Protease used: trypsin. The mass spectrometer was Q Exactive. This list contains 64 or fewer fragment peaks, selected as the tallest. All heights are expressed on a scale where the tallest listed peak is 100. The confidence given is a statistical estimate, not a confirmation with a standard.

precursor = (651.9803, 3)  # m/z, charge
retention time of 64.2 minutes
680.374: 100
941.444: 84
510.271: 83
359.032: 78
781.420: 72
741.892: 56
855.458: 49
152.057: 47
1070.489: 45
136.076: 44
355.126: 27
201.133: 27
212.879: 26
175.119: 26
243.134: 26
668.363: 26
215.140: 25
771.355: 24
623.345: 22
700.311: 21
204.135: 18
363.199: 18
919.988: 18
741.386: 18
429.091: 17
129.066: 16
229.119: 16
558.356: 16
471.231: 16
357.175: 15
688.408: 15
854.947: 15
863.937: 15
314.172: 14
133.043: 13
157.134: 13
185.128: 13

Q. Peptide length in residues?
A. A total of 17 residues.

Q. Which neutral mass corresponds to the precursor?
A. 1952.919 Da = 3 × (m/z − 1.00728).

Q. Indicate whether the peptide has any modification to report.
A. Yes. The peptide carries the following: carbamidomethylation on C10.

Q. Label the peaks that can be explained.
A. 175.119 = y1 | 363.199 = y3 | 510.271 = y4 | 623.345 = y5 | 680.374 = y6 | 781.420 = y7 | 941.444 = y8 | 471.231 = y8 2+ | 1070.489 = y9 | 700.311 = b6 | 771.355 = b7 | 355.126 = b3-H2O | 157.134 = internal-IA-CO | 185.128 = internal-IA | 215.140 = internal-LE-CO | 229.119 = internal-DI | 243.134 = internal-LE | 314.172 = internal-ALE | 133.043 = immonium C(cam)

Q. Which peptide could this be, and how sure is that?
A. EENVDIALEC[+57.0215]TGIFTSR [firm]

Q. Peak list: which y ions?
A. y1, y3, y4, y5, y6, y7, y8 and y9.

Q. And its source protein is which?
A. Glyceraldehyde-3-phosphate dehydrogenase (gap, Q57BF2), residues 89 to 105.